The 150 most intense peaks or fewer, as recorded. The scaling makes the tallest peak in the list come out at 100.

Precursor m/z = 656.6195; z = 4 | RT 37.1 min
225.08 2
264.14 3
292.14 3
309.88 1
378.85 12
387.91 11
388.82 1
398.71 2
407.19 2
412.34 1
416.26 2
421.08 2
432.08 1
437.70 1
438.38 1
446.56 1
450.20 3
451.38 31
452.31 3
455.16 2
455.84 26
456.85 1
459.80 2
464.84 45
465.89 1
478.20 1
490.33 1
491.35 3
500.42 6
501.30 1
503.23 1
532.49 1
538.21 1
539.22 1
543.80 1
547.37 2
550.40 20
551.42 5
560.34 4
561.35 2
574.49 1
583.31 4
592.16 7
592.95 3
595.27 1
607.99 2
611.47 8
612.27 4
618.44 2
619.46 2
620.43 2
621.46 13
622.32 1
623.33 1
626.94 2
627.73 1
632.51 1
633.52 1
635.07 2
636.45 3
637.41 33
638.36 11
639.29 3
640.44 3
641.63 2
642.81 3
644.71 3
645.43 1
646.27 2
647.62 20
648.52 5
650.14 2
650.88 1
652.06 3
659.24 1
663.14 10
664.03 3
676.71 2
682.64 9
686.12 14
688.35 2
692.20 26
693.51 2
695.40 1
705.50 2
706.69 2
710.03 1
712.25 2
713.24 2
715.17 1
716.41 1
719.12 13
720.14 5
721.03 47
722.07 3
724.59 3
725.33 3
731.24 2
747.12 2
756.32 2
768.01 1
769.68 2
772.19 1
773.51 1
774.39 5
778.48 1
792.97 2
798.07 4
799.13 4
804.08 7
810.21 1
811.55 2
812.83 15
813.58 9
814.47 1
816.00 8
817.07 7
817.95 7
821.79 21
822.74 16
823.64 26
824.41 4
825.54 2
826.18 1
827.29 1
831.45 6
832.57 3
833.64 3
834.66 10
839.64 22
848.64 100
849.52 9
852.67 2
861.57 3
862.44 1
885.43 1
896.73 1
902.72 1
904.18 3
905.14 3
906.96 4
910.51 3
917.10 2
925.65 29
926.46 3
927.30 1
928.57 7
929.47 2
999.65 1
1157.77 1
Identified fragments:
451.38,y(1)
550.40,y(2)
637.41,y(3)
774.39,y(4)
387.91,y(4)^2+
831.45,y(5)
928.57,y(6)
464.84,y(6)^2+
861.57,y(14)^2+
621.46,b(8)^2+
721.03,b(10)^2+
769.68,b(11)^2+
848.64,b(13)^2+
925.65,b(15)^2+
663.14,b(16)^3+
910.51,y(6)-18
839.64,b(13)-18^2+
692.20,y(11)^2+ or b(17)^3+
812.83,y(13)^2+ or b(12)^2+
452.31,y(1) M+1
551.42,y(2) M+1
638.36,y(3) M+1
832.57,y(5) M+1
929.47,y(6) M+1
Top hit: [TMTpro]-GQQQRPLEAQPSAPGHSVK[TMTpro] - secure
Mods: a TMTpro tag on the N-terminus and a TMTpro tag on K19 | Formula: C101[13C]14H189N31[15N]4O34 | Monoisotopic mass: 2622.4487 Da | Precursor mass error: +0.1 ppm | Matched intensity: 50% | Bond coverage: 10 of 18 | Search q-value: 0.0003 | Observed mass: 2622.449 Da

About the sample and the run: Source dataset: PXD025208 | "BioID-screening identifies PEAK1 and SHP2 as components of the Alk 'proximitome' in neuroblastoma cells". The sample was prepared from Homo sapiens. Streptavidin pull-down of biotinylated proteins, on-bead LysC/trypsin digestion, TMTpro 16-plex labelling, high-pH reversed-phase fractionation into 5 fractions; nanoLC C18 on Orbitrap Fusion Lumos, SPS-MS3 reporter quantitation. Experimental condition: strain: neuroblastoma cell line expressing inducible ALK-BirA*; material: cells; extract: streptavidin pull-down of biotinylated proteins. The digesting enzyme was trypsin. Spectra from Orbitrap Fusion Lumos, fragmentation method CID. Fragment m/z values are accurate only to about 0.5.